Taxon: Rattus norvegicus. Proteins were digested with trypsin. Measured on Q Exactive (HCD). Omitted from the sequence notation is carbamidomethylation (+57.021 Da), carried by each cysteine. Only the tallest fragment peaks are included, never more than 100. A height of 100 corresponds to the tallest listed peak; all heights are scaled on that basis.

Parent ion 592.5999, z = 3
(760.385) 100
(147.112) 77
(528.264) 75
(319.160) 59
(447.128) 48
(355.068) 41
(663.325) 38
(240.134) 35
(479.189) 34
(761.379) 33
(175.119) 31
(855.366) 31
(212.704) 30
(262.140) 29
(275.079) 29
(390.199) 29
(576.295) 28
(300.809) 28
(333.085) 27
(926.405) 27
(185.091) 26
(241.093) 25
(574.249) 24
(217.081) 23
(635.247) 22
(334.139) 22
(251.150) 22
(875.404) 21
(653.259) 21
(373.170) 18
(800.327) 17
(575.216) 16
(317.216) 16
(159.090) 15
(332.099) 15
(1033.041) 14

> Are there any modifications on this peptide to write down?
No, there is none to report.

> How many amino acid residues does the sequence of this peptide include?
Length: 16 residues.

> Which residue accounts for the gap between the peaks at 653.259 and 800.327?
The gap amounts to 147.068; the matching residue is phenylalanine (F) at residue mass 147.068.

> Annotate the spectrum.
y1 +K 147.112
y3 +NE 390.199
y5 +SV 576.295
y6 +S 663.325
y7 +P 760.385
y8 +D 875.404
b6 653.259
b7 +F 800.327
y3-NH3 373.170
b6-H2O 635.247

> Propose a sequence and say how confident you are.
1. EQHNGSFTDPSSVNEK - 99%

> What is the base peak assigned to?
m/z 760.385, ion y7, the last 7 residues (PSSVNEK), charge 1+.

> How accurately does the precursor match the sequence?
The calculated value is m/z 592.5992, and the resulting error is +1.2 ppm.